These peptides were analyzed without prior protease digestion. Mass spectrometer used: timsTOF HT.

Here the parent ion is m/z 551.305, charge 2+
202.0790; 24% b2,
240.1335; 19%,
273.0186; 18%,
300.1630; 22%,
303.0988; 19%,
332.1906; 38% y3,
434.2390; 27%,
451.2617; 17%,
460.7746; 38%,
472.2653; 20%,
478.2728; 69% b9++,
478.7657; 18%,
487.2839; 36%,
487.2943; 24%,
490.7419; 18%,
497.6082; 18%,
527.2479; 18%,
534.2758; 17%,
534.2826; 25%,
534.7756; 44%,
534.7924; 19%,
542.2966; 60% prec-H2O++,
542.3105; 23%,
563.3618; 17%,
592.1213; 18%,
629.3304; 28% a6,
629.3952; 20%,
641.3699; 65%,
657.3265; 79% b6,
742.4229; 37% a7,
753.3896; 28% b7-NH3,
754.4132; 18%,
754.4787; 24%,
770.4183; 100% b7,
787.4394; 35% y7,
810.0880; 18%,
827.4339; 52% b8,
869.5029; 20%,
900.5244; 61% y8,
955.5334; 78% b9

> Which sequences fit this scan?
SNLDRALGKQ
P(correct): 99%

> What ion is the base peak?
m/z: 770.4183 | Ion: b7 | Description: the first 7 residues (SNLDRAL), charge 1+

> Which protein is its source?
Isocitrate dehydrogenase [NADP], mitochondrial (Idh2, P54071), residues 443 to 452.

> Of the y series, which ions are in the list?
y3, y7 and y8.

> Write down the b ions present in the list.
b2, b6, b7, b8 and b9.